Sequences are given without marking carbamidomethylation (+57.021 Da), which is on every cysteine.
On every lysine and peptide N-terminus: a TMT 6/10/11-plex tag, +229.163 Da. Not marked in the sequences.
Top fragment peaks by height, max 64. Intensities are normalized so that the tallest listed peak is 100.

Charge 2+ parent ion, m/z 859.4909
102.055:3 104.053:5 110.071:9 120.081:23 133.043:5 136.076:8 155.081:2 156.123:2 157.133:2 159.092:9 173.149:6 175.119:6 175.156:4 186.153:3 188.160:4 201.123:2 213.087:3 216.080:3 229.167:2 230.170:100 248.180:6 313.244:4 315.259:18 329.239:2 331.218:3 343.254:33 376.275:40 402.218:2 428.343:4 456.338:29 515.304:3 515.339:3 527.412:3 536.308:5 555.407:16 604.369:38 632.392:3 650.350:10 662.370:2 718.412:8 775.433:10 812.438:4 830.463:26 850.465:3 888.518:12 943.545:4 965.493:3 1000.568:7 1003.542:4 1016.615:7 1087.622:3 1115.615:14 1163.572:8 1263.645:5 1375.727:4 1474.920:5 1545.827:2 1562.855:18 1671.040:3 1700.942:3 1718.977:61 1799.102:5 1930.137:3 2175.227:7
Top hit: LLVCDLGNPMK
Assignment confidence: very high
Error: +0.0 ppm; Bonds covered: 9 of 10; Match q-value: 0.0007; From protein: Integrin alpha-5 (ITGA5, P08648)
Assignments: 104.053 -> imm. M | 133.043 -> imm. C(cam) | 230.170 -> intact tag | 315.259 -> a_1 | 343.254 -> b_1 | 376.275 -> y_1 | 428.343 -> a_2 | 456.338 -> b_2 | 527.412 -> a_3 | 555.407 -> b_3 | 604.369 -> y_3 | 718.412 -> y_4 | 775.433 -> y_5 | 830.463 -> b_5 | 888.518 -> y_6 | 943.545 -> b_6 | 1000.568 -> b_7 | 1003.542 -> y_7 | 1163.572 -> y_8 | 1375.727 -> y_10

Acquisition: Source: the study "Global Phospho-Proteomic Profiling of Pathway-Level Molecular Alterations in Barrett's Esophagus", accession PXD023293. The sample analysed here came from Homo sapiens. The enzyme used for digestion was trypsin. The instrument used was Q Exactive HF-X. The peak lists were processed by MaxQuant, which moves fragments of known charge to their 1+ m/z.